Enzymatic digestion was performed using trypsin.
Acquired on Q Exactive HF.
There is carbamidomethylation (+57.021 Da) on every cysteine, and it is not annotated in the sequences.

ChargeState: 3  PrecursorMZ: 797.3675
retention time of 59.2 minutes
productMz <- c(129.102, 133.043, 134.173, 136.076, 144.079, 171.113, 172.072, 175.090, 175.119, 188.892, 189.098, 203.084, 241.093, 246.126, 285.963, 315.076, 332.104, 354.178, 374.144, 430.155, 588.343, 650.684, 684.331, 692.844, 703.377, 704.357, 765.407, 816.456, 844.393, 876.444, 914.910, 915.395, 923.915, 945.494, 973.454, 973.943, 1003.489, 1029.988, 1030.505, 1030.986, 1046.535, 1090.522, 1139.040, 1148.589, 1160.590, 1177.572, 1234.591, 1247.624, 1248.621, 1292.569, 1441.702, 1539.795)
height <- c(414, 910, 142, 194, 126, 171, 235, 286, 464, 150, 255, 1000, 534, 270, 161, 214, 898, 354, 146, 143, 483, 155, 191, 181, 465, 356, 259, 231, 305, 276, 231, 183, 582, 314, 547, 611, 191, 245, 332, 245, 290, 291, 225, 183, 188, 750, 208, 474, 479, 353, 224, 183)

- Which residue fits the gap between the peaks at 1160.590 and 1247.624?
  The residue mass of serine (S) is 87.032, which matches the gap of 87.034.

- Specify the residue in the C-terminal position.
  R = arginine.

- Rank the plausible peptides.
  NGCIVCNMGHSNTEIDVNSLR
Reliability: probable

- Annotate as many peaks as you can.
    175.12 y1
  588.34 y5
  703.38 y6
  816.46 y7
  945.49 y8
  1046.54 y9
  1160.59 y10
  1247.62 y11
  692.84 y12^2
  1441.70 y13
  923.92 y16^2
  973.45 y17^2
  1029.99 y18^2
  172.07 b2
  332.10 b3
  684.33 y12-NH3^2
  914.91 y16-H2O^2
  915.40 y16-NH3^2
  315.08 b3-NH3
  144.08 a2
  133.04 immonium C(cam)
  1248.62 y11 isotope

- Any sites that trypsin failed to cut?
  None.

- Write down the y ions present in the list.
  y1, y5, y6, y7, y8, y9, y10, y11, y12, y13, y16, y17 and y18.